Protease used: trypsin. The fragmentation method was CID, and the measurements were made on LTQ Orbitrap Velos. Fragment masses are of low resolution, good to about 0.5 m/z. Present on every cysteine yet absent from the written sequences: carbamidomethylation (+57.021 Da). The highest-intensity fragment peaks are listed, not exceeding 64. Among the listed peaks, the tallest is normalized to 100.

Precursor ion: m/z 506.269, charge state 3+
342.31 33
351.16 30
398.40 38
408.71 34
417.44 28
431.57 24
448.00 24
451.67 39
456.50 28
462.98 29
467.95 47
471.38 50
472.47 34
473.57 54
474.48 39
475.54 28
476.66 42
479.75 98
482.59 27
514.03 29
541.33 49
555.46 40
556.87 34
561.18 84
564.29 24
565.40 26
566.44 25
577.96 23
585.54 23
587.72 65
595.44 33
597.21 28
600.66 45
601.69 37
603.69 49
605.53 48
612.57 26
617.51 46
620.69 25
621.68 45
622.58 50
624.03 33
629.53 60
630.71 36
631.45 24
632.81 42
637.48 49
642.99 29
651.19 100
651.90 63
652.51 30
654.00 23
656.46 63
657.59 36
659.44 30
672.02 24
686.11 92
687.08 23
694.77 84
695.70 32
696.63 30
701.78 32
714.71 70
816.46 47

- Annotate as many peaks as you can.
  686.11 b12++; 561.18 b10++; 587.72 y10++; 656.46 y6; 629.53 b11++; 541.33 y5; 816.46 y7; 657.59 y6 iso1; 408.71 y7++; 351.16 b6++; 514.03 y9++; 431.57 b7++

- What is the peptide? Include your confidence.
  SKKFPLCDGSHIK 0.99

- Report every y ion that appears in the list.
  y5, y6, y7, y9 and y10.